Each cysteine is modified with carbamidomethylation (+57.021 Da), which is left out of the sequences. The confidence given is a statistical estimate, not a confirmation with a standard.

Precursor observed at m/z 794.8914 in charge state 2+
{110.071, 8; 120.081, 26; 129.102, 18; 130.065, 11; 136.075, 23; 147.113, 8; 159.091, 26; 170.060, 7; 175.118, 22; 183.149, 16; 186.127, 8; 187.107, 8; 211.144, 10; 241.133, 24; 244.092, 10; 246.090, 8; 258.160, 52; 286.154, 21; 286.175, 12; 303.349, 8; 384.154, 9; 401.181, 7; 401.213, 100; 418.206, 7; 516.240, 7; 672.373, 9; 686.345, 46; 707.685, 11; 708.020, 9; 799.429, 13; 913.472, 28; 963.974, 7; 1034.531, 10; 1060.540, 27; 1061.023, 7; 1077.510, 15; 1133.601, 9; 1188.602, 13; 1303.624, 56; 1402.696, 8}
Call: WVDQFNIGLDPER
Assignment confidence: 99%
Chemical formula: C72H105N19O22
Calculated monoisotopic mass: 1587.7682 Da
Precursor mass error: +0.1 ppm
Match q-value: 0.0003
Measured neutral mass: 1587.768 Da
What each peak is: 120.081 imm. F, 159.091 imm. W, 175.118 y1, 244.092 DQ internal, 258.160 a2, 286.154 b2, 401.181 b3, 401.213 y3, 516.240 y4, 686.345 y6, 799.429 y7, 913.472 y8, 1060.540 y9, 1188.602 y10, 1303.624 y11, 1402.696 y12

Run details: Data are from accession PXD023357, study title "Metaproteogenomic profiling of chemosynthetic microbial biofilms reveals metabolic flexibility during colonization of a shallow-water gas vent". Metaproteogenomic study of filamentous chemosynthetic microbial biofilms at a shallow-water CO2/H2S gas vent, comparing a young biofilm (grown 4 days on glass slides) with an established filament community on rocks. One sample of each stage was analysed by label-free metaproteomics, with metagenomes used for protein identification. The sample: organism: microbial mat metagenome (Epsilon- and Gammaproteobacteria); material: filamentous microbial biofilm; setting: shallow-water marine gas vent, about 3 m depth; extract: total protein, Laemmli buffer and urea, in-gel trypsin digest; method: label-free nanoLC-MS/MS, C18, Q Exactive HF, data-dependent acquisition. The sample was digested using trypsin.